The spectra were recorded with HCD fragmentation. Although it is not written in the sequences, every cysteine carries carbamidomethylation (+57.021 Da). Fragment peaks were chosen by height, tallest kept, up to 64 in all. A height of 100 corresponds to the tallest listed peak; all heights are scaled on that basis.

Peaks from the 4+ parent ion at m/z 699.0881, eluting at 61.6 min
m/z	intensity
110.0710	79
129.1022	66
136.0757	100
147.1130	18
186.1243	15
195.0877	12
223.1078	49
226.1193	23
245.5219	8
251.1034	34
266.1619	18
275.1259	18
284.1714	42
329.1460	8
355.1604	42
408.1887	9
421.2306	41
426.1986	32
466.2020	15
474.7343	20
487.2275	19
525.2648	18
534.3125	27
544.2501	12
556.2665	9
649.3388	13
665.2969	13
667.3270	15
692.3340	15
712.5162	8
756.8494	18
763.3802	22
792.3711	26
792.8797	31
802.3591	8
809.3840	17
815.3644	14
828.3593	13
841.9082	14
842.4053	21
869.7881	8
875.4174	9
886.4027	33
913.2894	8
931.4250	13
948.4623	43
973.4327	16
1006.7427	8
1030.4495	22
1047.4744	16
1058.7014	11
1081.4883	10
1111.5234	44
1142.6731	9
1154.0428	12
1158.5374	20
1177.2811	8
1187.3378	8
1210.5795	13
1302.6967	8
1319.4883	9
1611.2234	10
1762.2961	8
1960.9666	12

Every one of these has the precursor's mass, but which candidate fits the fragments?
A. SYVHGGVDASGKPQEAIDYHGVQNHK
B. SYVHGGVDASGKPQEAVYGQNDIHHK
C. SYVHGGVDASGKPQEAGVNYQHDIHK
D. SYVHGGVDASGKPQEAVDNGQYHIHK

The peptide is SYVHGGVDASGKPQEAVYGQNDIHHK (B). b and y ions matched: 16 for A, 25 for B, 17 for C and 20 for D.

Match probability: 0.99
Fragment annotation:
imm H	110.0710
y1-H2O	129.1022
imm Y	136.0757
y1	147.1130
internal GK	186.1243
internal HG	195.0877
a2	223.1078
internal PQ	226.1193
b2	251.1034
y2-H2O	266.1619
internal HH	275.1259
y2	284.1714
internal QEA	329.1460
internal PQE	355.1604
b8++	408.1887
y3	421.2306
internal PQEA	426.1986
y8++	474.7343
b4	487.2275
internal PQEAV	525.2648
y4	534.3125
b5	544.2501
y9++	556.2665
y5	649.3388
b14++	692.3340
b15++	756.8494
y6	763.3802
b16++	792.3711
b16++ isotope	792.8797
y14-H2O++	809.3840
b8	815.3644
b17++	841.9082
b17++ isotope	842.4053
b9	886.4027
y8-NH3	931.4250
y8	948.4623
b10	973.4327
b11	1030.4495
y9	1111.5234
y22++	1154.0428
b12	1158.5374
y10	1210.5795
y18-H2O	1960.9666